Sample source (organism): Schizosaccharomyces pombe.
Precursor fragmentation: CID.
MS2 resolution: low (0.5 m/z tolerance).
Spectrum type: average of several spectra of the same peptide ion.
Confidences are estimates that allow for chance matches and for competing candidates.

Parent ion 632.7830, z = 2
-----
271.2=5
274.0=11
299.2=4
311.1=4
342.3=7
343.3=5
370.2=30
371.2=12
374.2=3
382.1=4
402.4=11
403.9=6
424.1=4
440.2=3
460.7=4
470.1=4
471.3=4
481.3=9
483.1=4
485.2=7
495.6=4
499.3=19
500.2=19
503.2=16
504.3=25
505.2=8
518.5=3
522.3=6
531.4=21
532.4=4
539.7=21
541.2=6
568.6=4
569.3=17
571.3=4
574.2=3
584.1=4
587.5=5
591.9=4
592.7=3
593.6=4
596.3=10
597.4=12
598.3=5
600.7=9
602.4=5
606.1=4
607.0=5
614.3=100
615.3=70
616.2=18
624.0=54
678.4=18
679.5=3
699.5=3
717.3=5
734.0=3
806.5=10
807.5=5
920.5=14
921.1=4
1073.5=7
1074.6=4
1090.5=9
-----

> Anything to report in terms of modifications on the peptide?
Yes, modified as follows: oxidation on M7.

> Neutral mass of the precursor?
Take the m/z, subtract 1.00728, multiply what remains by 2, and you get 1263.551 Da.

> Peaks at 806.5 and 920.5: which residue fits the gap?
Measured gap 114.0 versus residue mass 114.0: a match to asparagine (N).

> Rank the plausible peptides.
#1 ADASNQM[Oxidation]EQVR (0.99)

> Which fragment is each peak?
y3 = 402.4 | y4 = 531.4 | y5 = 678.4 | y6 = 806.5 | y6^2 = 403.9 | y7 = 920.5 | y8^2 = 504.3 | y9^2 = 539.7 | y10^2 = 597.4 | b10 = 1090.5 | b6-H2O = 569.3 | b7-NH3 = 717.3 | b10-NH3 = 1073.5 | precursor-H2O^2 = 624.0 | y4 iso1 = 532.4 | y5 iso1 = 679.5 | y6 iso1 = 807.5 | b10-NH3 iso1 = 1074.6

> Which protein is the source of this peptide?
t-SNARE affecting a late Golgi compartment protein 1 (tlg1, Q9HGN3), residues 10 to 20.

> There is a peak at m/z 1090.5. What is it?
The peak at m/z 1090.5 is the ion b10, which here means the first 10 residues (ADASNQMEQV), charge 1+.